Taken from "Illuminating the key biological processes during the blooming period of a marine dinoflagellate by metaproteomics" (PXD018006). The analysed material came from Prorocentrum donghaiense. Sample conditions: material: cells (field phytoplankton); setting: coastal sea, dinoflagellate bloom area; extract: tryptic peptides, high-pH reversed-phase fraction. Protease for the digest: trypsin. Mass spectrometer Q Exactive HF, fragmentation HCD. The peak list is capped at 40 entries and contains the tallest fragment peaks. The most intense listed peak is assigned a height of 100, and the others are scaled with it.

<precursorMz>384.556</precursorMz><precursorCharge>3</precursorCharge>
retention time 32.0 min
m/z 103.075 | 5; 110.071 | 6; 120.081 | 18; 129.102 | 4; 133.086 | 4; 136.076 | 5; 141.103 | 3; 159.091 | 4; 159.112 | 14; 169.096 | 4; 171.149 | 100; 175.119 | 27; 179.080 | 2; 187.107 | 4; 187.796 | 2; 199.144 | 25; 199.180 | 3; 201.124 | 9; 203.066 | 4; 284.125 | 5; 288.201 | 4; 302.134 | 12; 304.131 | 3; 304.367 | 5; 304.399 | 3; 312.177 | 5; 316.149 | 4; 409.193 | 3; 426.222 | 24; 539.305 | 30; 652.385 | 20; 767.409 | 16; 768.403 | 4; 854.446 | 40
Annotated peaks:
y_1	175.119
y_2	312.177
y_3	426.222
y_4	539.305
y_5	652.385
y_6	767.409
y_7	854.446
b_2	199.144
y_3-NH3	409.193
a_2	171.149
internal VS-CO	159.112
internal VS-H2O	169.096
internal VS	187.107
internal SD	203.066
internal VSD-H2O	284.125
internal VSD	302.134
internal SDL	316.149
imm H	110.071
Call: VVVSDLLNHR
Probability: 0.99
Matched intensity: 81%
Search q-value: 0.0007
Source protein: E3 ubiquitin-protein ligase TRIM71 (PCOR1329_LOCUS18846, A0ABN9RBN9)
Stretches of unproven order: none